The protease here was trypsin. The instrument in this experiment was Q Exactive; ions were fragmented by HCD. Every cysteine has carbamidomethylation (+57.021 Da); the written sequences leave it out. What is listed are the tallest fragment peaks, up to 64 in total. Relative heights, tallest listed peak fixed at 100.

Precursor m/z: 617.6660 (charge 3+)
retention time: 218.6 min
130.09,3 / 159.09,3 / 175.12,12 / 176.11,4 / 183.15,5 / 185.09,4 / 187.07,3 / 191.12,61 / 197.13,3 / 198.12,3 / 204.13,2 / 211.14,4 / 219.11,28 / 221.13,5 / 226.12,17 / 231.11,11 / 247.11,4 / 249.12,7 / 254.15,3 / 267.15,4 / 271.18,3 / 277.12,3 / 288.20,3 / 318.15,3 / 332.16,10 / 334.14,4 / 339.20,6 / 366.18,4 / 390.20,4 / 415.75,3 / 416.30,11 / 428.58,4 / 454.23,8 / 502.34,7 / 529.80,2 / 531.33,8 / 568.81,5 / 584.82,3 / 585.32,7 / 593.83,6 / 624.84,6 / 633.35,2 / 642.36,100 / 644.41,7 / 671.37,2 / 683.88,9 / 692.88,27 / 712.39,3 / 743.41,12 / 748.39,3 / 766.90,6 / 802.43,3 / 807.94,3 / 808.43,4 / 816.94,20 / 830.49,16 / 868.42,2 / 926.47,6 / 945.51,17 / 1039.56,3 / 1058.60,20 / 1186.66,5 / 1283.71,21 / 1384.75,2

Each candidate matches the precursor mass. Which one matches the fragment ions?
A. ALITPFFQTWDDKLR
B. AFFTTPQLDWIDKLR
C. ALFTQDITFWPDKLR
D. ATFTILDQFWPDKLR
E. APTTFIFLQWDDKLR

(B)
Matching the b and y ions to the spectrum gives 4 for A, 20 for B, 4 for C, 4 for D and 4 for E.

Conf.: 99%
Fragment assignments:
Imm-W: 159.09
y1: 175.12
a2: 191.12
int PQ-CO: 198.12
b2: 219.11
int FT-CO: 221.13
int PQ: 226.12
int FT-H2O: 231.11
int FT: 249.12
y2-NH3: 271.18
y2: 288.20
int PQL: 339.20
b3: 366.18
y6 2+: 415.75
y3: 416.30
int PQLD: 454.23
y8 2+: 529.80
y4: 531.33
y9-H2O 2+: 584.82
y9-NH3 2+: 585.32
y9 2+: 593.83
y10-H2O 2+: 633.35
y10 2+: 642.36
y5: 644.41
y11-H2O 2+: 683.88
y11 2+: 692.88
y12 2+: 743.41
y13-H2O 2+: 807.94
y13-NH3 2+: 808.43
y13 2+: 816.94
y6: 830.49
y7: 945.51
y8: 1058.60
y9: 1186.66
y10: 1283.71
y11: 1384.75